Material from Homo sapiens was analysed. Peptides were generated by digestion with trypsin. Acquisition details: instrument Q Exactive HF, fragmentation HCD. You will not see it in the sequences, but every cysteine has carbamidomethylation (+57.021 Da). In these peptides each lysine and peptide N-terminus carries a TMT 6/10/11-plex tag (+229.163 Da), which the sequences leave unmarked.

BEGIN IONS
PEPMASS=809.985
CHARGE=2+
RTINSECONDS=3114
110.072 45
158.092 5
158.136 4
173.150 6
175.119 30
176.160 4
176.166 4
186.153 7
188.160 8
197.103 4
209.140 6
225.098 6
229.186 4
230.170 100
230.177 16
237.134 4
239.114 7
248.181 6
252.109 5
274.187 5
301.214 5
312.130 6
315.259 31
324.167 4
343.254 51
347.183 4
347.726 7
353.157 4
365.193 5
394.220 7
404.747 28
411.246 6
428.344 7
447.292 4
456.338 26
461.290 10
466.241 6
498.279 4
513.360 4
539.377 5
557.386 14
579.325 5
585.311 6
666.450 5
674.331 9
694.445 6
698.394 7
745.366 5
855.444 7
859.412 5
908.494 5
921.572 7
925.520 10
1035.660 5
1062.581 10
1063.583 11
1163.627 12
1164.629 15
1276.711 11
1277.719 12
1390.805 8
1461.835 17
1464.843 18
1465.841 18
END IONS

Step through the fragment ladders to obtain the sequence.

Precursor: m/z 809.985; charge: 2+; neutral mass: 1617.955 Da.

The y series goes from the C-terminus, and its starting value is water plus a proton (19.018):
y1 175.119: +156.101 = R
y2 274.187: +99.068 = V
y3 411.246: +137.059 = H
y4 498.279: +87.033 = S
y5 585.311: +87.032 = S
y6 698.394: +113.083 = L/I
y8 925.520: +227.126 = a gap consistent with A + R, or L/I + N, or Q + V
y9 1062.581: +137.061 = H
y10 1163.627: +101.046 = T
y11 1276.711: +113.084 = L/I
Delta mass, final y ion to intact peptide (MH+): 342.25 = L/I with the terminal +229.16

b series, N-terminal residue first, counted from a proton (1.007):
b1 343.254: +342.247 = L/I with the terminal +229.16
b2 456.338: +113.084 = L/I
b3 557.386: +101.048 = T
b4 694.445: +137.059 = H
b6 921.572: +227.127 = a gap consistent with A + R, or L/I + N, or Q + V

Sequence with mass gaps: LLTH(227.127 Da)LSSHVR. L = Leu or Ile.

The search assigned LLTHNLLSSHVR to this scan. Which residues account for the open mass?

227.127 Da is NL, whose residues add up to 227.127.
The peptide's calculated mass is 1617.952 Da.

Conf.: almost certain, 99%
Peak annotations: 175.119 y1, 274.187 y2, 411.246 y3, 498.279 y4, 585.311 y5, 698.394 y6, 925.520 y8, 1062.581 y9, 1163.627 y10, 1276.711 y11, 343.254 b1, 456.338 b2, 557.386 b3, 694.445 b4, 921.572 b6, 461.290 b6^2, 158.092 y1-17, 394.220 y3-17, 908.494 y8-17, 539.377 b3-18, 315.259 a1, 428.344 a2, 666.450 a4, 197.103 int. SH-28, 209.140 int. HV-28, 225.098 int. SH, 237.134 int. HV, 239.114 int. TH, 252.109 int. HN, 312.130 int. SSH, 324.167 int. SHV, 353.157 int. THN, 365.193 int. HNL, 466.241 int. LTHN, 110.072 immonium H, 230.170 tag ion, 1063.583 y9 isotope, 1164.629 y10 isotope, 1277.719 y11 isotope